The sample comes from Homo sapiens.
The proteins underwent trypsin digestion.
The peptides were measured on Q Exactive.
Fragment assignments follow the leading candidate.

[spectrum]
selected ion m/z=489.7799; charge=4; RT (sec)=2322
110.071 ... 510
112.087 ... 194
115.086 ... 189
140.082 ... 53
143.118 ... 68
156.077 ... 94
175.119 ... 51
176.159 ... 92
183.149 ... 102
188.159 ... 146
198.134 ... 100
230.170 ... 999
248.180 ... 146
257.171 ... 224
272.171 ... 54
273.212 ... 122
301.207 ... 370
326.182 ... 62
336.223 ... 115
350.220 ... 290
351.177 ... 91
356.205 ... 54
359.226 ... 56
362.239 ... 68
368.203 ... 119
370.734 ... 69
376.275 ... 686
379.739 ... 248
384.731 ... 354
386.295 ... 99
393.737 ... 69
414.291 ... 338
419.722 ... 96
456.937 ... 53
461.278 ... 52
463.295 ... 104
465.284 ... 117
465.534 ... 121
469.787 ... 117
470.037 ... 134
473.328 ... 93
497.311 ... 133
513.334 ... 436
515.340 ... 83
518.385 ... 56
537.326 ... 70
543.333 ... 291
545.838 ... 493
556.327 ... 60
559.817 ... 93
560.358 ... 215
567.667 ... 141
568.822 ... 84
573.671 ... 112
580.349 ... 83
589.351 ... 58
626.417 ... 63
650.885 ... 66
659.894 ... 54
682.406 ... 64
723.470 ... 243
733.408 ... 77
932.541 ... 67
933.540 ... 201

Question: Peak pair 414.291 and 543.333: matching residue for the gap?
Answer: For a gap of 129.042, the match is glutamate (E), with residue mass 129.043.

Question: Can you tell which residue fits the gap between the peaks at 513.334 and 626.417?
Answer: The two peaks differ by 113.083; this matches leucine or isoleucine (L/I), residue mass 113.084.

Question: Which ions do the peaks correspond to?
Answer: y1 (376.275), y2 (513.334), y2++ (257.171), y3 (626.417), y4 (723.470), y4++ (362.239), y7++ (497.311), y8++ (545.838), b1 (301.207), b2 (414.291), b3 (543.333), b4++ (350.220), y8-NH3++ (537.326), y9-H3PO4++ (580.349), b4-NH3 (682.406), b5-H3PO4++ (384.731), a1 (273.212), a2 (386.295), a3 (515.340), precursor-H3PO4++++ (465.284), int PGGR (368.203), imm. H (110.071), imm. R-NH3 (112.087), whole tag (230.170), precursor-H3PO4++++ M+1 (465.534)

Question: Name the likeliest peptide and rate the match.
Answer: (+229.16)-AIERS(+79.97)PGGRPIHK(+229.16) (prob. 99%)